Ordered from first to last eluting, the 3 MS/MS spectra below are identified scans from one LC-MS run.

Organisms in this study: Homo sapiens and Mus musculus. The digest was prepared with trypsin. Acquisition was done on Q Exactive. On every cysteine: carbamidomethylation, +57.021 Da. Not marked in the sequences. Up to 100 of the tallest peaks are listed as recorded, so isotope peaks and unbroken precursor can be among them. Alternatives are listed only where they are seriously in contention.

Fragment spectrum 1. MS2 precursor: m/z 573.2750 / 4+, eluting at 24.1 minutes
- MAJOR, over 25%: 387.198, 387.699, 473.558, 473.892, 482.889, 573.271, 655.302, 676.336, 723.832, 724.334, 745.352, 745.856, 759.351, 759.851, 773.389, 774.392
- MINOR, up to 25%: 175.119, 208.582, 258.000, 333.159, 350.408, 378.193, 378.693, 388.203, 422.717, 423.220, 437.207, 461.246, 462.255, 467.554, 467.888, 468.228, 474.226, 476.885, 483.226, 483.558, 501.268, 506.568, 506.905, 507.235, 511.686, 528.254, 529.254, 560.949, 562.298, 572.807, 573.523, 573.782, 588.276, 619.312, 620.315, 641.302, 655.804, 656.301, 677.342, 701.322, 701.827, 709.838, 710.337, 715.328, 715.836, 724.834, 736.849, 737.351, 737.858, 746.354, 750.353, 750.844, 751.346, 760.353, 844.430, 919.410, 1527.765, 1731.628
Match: AQRGDHSSREQGHAPGGTSQAR
Probability correct: 0.90
Molecular formula: C89H144N38O34
Calculated monoisotopic mass: 2289.0707 Da
Explained intensity: 71%
Annotation: 387.20 -> y8^2; 773.39 -> y8; 676.34 -> y7; 759.35 -> b14^2; 723.83 -> b13^2; 759.85 -> b14^2 isotope; 655.30 -> b12^2; 482.89 -> b13^3; 387.70 -> y8^2 isotope; 724.33 -> b13^2 isotope; 573.27 -> precursor^4; 774.39 -> y8 isotope; 655.80 -> b12^2 isotope; 483.23 -> b13^3 isotope; 528.25 -> b5; 573.52 -> precursor^4 isotope; 760.35 -> b14^2 2nd isotope; 506.57 -> b14^3; 677.34 -> y7 isotope; 619.31 -> y6; 483.56 -> b13^3 2nd isotope; 724.83 -> b13^2 2nd isotope; 422.72 -> y9^2; 656.30 -> b12^2 2nd isotope; 506.91 -> b14^3 isotope; 844.43 -> y9; 378.19 -> y8-18^2; 562.30 -> y5; 461.25 -> y4; 507.24 -> b14^3 2nd isotope; 388.20 -> y8^2 2nd isotope; 468.23 -> int. HSSR; 588.28 -> y17^3; 620.32 -> y6 isotope; 529.25 -> b5 isotope; 423.22 -> y9^2 isotope; 750.84 -> b14-17^2; 751.35 -> b14-17^2 isotope; 378.69 -> y8-18^2 isotope; 437.21 -> b12^3; 175.12 -> y1; 333.16 -> b6^2

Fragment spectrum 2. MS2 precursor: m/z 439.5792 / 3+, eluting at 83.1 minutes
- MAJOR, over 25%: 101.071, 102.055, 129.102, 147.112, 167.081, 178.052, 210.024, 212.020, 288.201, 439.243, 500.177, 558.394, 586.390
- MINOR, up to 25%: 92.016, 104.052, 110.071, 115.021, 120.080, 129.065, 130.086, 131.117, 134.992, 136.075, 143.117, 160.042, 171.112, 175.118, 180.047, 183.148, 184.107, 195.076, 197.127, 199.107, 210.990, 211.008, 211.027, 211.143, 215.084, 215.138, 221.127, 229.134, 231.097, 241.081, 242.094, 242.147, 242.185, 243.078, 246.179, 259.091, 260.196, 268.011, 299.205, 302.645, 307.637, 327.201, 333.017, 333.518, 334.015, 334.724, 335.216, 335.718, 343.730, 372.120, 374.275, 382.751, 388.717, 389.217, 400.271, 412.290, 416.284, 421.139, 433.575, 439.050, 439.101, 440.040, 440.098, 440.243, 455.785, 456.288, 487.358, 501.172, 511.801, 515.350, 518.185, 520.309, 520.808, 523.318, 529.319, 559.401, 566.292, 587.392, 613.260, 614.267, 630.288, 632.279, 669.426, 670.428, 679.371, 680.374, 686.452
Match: QMEELQALKVK
Probability correct: 0.99
Molecular formula: C57H101N15O18S
Calculated monoisotopic mass: 1315.7170 Da
Explained intensity: 36%
Annotation: 129.10 -> y1-18; 558.39 -> y5; 500.18 -> b4-18; 101.07 -> a1; 102.06 -> E immonium; 147.11 -> y1; 669.43 -> y6-17; 520.31 -> y9-18^2; 487.36 -> y4; 130.09 -> y1-17; 374.28 -> y3; 246.18 -> y2; 686.45 -> y6; 335.22 -> y6-17^2; 613.26 -> b5-18; 243.08 -> b2-17; 412.29 -> int. ALKV; 242.09 -> b2-18; 455.79 -> y8-18^2; 400.27 -> y7^2; 104.05 -> M immonium; 559.40 -> y5 isotope; 433.58 -> precursor-18^3; 518.19 -> b4; 529.32 -> y9^2; 520.81 -> y9-18^2 isotope; 335.72 -> y6-17^2 isotope; 456.29 -> y8-18^2 isotope; 372.12 -> b3-17; 343.73 -> y6^2; 670.43 -> y6-17 isotope
Likely co-fragmented peptide: DMRQTVAVGVIK [z=3] - 260.20 -> y2; 416.28 -> y4; 515.35 -> y5; 586.39 -> y6; 632.28 -> b5

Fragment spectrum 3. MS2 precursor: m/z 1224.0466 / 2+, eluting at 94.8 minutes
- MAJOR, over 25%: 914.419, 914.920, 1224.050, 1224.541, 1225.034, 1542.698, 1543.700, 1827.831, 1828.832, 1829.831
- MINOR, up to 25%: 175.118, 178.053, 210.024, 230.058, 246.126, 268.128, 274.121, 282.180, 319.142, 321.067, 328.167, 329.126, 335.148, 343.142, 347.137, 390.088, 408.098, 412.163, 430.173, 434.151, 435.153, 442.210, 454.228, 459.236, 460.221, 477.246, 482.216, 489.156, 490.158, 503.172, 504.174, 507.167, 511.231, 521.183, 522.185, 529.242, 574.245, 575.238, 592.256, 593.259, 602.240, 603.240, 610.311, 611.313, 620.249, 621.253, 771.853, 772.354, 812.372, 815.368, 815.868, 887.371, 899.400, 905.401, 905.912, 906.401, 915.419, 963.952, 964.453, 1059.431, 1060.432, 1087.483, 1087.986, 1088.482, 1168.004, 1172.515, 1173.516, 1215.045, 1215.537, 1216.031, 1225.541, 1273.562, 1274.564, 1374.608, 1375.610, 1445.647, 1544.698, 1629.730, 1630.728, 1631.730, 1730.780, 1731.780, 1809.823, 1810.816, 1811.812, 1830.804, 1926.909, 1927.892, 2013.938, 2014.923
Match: LCCSVPTSPATTICSSDKFCR
Probability correct: 0.99
Molecular formula: C99H163N29O35S4
Calculated monoisotopic mass: 2446.0749 Da
Explained intensity: 71%
Annotation: 1827.83 -> y16; 1828.83 -> y16 isotope; 1829.83 -> y16 2nd isotope; 914.92 -> y16^2 isotope; 914.42 -> y16^2; 1542.70 -> y13; 1543.70 -> y13 isotope; 610.31 -> y4; 274.12 -> b2; 915.42 -> y16^2 2nd isotope; 503.17 -> b4-18; 602.24 -> b5-18; 592.26 -> a5; 434.15 -> b3; 521.18 -> b4; 1059.43 -> y8; 620.25 -> b5; 329.13 -> int. CSV-18; 1629.73 -> y14; 1544.70 -> y13 2nd isotope; 1630.73 -> y14 isotope; 1273.56 -> y10; 1810.82 -> y16-17; 507.17 -> int. CCSV; 1215.54 -> precursor-17^2; 1374.61 -> y11; 771.85 -> y13^2; 899.40 -> y7; 1172.52 -> y9; 1060.43 -> y8 isotope; 772.35 -> y13^2 isotope; 1809.82 -> y16-18; 1216.03 -> precursor-17^2 isotope; 347.14 -> int. CSV; 321.07 -> int. CC; 1087.99 -> y19^2 isotope; 482.22 -> y3; 611.31 -> y4 isotope; 964.45 -> y17^2 isotope; 1375.61 -> y11 isotope; 1730.78 -> y15; 390.09 -> int. CCS-18; 815.37 -> y14^2; 1274.56 -> y10 isotope; 1811.81 -> y16-17 isotope; 603.24 -> b5-18 isotope; 963.95 -> y17^2; 1731.78 -> y15 isotope; 887.37 -> b8-18; 335.15 -> y2; 815.87 -> y14^2 isotope; 504.17 -> b4-18 isotope; 1088.48 -> y19^2 2nd isotope; 1173.52 -> y9 isotope; 593.26 -> a5 isotope; 1087.48 -> y19^2; 175.12 -> y1; 621.25 -> b5 isotope; 1631.73 -> y14 2nd isotope; 408.10 -> int. CCS; 812.37 -> y6; 1215.05 -> precursor-18^2; 522.19 -> b4 isotope; 1445.65 -> y12; 2013.94 -> y18; 246.13 -> a2; 1926.91 -> y17; 435.15 -> b3 isotope; 454.23 -> int. PTSPA